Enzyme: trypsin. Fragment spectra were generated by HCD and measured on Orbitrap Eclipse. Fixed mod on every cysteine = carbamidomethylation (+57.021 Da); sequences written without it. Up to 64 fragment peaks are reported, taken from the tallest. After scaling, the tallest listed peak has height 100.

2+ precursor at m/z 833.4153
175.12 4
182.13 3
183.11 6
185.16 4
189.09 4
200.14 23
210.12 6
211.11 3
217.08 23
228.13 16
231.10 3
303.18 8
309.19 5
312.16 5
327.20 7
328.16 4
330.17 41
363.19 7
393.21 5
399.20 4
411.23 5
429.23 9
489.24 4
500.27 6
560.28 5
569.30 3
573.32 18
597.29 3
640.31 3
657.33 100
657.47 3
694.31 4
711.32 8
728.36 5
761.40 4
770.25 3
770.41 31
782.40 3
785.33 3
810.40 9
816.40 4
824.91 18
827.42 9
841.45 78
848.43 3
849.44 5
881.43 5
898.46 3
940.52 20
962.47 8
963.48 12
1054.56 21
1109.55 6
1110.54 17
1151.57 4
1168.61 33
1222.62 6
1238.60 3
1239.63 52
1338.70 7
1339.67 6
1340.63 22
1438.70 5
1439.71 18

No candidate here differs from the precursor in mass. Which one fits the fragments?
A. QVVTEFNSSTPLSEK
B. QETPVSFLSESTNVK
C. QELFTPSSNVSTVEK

Answer A: QVVTEFNSSTPLSEK. Tally of matched b and y ions: 10 for A, 0 for B and 0 for C.

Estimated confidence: almost certain
What each peak is: y3+ = 363.19 | y5+ = 573.32 | y7+ = 761.40 | y8+ = 848.43 | y9+ = 962.47 | y10+ = 1109.55 | y11+ = 1238.60 | y13+ = 1438.70 | b2+ = 228.13 | b3+ = 327.20 | b2-H2O+ = 210.12 | b2-NH3+ = 211.11 | b3-H2O+ = 309.19 | b4-NH3+ = 411.23 | a2+ = 200.14 | prec-NH3++ = 824.91